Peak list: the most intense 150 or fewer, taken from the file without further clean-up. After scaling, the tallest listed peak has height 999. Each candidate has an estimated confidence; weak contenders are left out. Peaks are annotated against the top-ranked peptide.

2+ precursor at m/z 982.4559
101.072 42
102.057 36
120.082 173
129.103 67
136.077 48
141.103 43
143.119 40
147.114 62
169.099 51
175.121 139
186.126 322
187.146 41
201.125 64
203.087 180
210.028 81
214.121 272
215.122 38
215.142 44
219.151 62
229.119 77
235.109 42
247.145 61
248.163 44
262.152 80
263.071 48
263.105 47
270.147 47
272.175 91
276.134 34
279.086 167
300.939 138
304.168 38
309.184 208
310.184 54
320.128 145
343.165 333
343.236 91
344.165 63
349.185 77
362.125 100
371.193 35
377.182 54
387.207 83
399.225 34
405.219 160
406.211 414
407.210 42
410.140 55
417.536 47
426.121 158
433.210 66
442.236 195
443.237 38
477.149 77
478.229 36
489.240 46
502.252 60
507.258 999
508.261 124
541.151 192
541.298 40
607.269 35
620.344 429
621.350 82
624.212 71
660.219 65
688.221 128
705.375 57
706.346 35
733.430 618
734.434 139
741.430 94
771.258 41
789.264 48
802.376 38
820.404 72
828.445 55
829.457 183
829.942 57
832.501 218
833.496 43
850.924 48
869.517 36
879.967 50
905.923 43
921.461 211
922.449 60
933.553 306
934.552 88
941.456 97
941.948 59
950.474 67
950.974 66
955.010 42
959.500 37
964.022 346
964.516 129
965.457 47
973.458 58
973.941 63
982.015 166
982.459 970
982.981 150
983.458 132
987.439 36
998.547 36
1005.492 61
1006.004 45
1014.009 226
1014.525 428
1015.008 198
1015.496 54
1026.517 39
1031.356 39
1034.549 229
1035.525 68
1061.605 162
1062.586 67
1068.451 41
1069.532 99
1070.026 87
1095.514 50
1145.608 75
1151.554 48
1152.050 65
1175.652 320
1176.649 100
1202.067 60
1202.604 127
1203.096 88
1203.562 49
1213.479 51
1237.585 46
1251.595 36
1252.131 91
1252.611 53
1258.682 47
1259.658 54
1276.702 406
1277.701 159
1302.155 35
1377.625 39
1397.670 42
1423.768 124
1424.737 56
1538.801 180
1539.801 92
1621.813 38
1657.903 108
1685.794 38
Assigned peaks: 175.12 (y1), 262.15 (y2), 349.19 (y3), 406.21 (y4), 507.26 (y5), 620.34 (y6), 733.43 (y7), 832.50 (y8), 933.55 (y9), 1061.61 (y10), 1175.65 (y11), 1276.70 (y12), 1423.77 (y13), 1538.80 (y14), 279.09 (b2), 426.12 (b3), 541.15 (b4), 688.22 (b5), 789.26 (b6), 489.24 (y5-H2O), 1258.68 (y12-H2O), 1259.66 (y12-NH3), 362.13 (b3-CH4SO), 771.26 (b6-H2O), 1213.48 (b10-H2O), 973.46 (precursor-H2O++), 973.94 (precursor-NH3++), 982.46 (precursor++), 187.15 (int IT-CO), 201.13 (int TV), 215.14 (int IT), 235.11 (int DF-CO), 263.07 (int M[+15.9949]D), 263.11 (int DF), 410.14 (int M[+15.9949]DF), 101.07 (Imm-Q), 120.08 (Imm-F), 508.26 (y5 13C), 621.35 (y6 13C), 734.43 (y7 13C), 934.55 (y9 13C), 1176.65 (y11 13C), 1277.70 (y12 13C), 1539.80 (y14 13C)
Possible identities:
1. M[+15.9949]MM[+15.9949]DFTNQTVLITGSSR [60%]
2. MM[+15.9949]M[+15.9949]DFTNQTVLITGSSR [25%]
Too few site-determining ions to place the modification firmly.
Organism: Leuconostoc gasicomitatum

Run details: Sample details: material: bacterial cells; medium: meat simulation medium; time: exponential growth phase. Protease: trypsin. The instrument in this experiment was Q Exactive HF-X; ions were fragmented by HCD.